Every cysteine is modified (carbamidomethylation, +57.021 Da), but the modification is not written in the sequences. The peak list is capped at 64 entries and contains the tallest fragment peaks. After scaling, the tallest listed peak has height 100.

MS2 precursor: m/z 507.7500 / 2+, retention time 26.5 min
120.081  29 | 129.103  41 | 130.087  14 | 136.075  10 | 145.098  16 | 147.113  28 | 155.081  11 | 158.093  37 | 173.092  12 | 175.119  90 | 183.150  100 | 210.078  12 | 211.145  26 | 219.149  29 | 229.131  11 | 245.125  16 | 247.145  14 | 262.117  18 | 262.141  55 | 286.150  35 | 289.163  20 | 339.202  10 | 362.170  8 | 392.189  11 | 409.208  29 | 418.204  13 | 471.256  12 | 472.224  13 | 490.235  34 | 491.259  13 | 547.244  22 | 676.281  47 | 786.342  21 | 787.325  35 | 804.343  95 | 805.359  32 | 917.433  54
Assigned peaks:
y_1 +R	175.119
y_2 +N	289.163
y_3 +E	418.204
y_4 +E	547.244
y_5 +E	676.281
y_6 +Q	804.343
y_7 +L	917.433
b_2 +PL	211.145
b_3 +Q	339.202
y_1-NH3	158.093
y_6-H2O	786.342
y_6-NH3	787.325
a_2	183.150
Call: PLQEEENR
ID confidence: 90%
Formula: C41H67N13O17; Theoretical neutral mass: 1013.4778 Da; Mass error: +7.5 ppm; Protein match: Cell surface glycoprotein MUC18 (Mcam, Q9EPF2); Protein positions: 182-189; Observed mass: 1013.485 Da; Residues whose order the peaks leave open: none

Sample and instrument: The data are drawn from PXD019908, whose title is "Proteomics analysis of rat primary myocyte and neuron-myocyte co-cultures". The sample is from Rattus norvegicus. Sample conditions: material: neonatal cardiomyocyte and sympathetic neuron co-culture cells; treatment: co-culture with sympathetic stellate neurons. Protein digestion was performed with trypsin. Which instrument? Q Exactive.